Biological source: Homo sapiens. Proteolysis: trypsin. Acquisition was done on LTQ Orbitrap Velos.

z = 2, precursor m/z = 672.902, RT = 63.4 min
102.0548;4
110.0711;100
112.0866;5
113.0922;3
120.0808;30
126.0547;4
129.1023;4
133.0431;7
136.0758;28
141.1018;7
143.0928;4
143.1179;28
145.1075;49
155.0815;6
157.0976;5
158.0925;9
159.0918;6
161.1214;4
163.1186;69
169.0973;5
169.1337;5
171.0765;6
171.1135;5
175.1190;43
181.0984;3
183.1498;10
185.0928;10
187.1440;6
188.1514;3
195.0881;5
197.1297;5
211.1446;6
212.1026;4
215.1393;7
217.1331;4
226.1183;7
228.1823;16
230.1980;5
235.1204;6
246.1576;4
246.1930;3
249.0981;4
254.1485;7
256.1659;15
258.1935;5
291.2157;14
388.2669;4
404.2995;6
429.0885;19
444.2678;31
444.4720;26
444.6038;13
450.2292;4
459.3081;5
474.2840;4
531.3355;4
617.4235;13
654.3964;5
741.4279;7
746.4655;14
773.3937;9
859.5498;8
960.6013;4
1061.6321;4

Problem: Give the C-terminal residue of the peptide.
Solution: That is arginine (R).

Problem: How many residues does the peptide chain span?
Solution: A total of 11 residues.

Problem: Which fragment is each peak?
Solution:
y1	175.1190
a3	256.1659
y5	746.4655
y4	617.4235
y1-NH3	158.0925
y6	859.5498
b2	171.0765
imm(R-NH3)	112.0866
imm(E)	102.0548
y7	960.6013

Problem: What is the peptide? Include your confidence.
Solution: (+42.01)-AGITTIEAVK(+144.10)R
Estimated probability: 99%
Also possible: none close

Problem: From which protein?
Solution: Isoform 2 of Tropomyosin alpha-3 chain (TPM3, P06753-2), residues 2 to 12 (other genes whose proteins hold it: 1).

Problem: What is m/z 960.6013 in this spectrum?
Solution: m/z 960.6013, ion y7, the last 7 residues (TIEAVKR), charge 1+.